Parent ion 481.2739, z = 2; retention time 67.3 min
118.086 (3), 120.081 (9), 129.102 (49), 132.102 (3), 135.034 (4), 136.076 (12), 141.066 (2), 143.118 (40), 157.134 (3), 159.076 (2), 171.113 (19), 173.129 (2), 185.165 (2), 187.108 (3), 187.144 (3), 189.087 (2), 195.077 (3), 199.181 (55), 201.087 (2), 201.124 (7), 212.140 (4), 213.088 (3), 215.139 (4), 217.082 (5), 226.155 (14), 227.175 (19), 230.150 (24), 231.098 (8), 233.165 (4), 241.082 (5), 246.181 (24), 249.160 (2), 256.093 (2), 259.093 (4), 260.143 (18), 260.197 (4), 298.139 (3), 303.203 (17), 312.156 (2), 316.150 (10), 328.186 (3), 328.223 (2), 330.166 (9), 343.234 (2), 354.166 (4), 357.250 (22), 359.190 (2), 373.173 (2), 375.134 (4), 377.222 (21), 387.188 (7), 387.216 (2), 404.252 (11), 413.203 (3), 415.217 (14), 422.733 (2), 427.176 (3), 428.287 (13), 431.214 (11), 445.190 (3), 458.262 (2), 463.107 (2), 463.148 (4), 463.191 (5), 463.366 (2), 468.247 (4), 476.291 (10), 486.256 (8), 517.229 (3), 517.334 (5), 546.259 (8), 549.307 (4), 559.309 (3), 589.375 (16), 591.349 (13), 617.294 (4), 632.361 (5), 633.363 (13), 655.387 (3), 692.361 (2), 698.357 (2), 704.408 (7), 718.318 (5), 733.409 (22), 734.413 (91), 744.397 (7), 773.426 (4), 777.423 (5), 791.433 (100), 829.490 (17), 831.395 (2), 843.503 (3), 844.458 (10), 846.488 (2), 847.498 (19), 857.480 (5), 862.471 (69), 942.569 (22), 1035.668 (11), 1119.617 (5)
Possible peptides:
1. VASDLVMKV, probability 0.99
Precursor error: +1.9 ppm | Bond coverage: 8 of 8 | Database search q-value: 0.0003 | Protein: UDP-glucose:glycoprotein glucosyltransferase 1 (UGGT1, Q9NYU2) | Position in protein: 942-950 | Measured neutral mass: 960.533 Da
Ion assignments:
118.086 → y1
143.118 → a2
171.113 → b2
230.150 → a3
246.181 → y2
298.139 → SDL-18 internal
316.150 → SDL internal
328.186 → DLV internal
373.173 → b4
377.222 → y3
387.188 → ASDL internal
387.216 → y7-18^2
415.217 → SDLV internal
422.733 → b8^2
458.262 → a5
468.247 → b5-18
476.291 → y4
486.256 → b5
589.375 → y5
698.357 → b7-18
704.408 → y6
773.426 → y7-18
791.433 → y7
844.458 → b8
862.471 → y8

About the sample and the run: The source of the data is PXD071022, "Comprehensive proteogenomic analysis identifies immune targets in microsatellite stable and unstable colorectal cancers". Species: Homo sapiens. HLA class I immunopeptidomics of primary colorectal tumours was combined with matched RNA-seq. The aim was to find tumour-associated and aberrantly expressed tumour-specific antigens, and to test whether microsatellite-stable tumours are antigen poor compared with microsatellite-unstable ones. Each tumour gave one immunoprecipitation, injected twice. Sample conditions: material: primary tumor tissue (large intestine); clinical group: colorectal adenocarcinoma; extract: HLA class I peptides (W6/32 immunoprecipitation). No protease step here; the peptides were measured undigested. These spectra were measured on Orbitrap Ascend.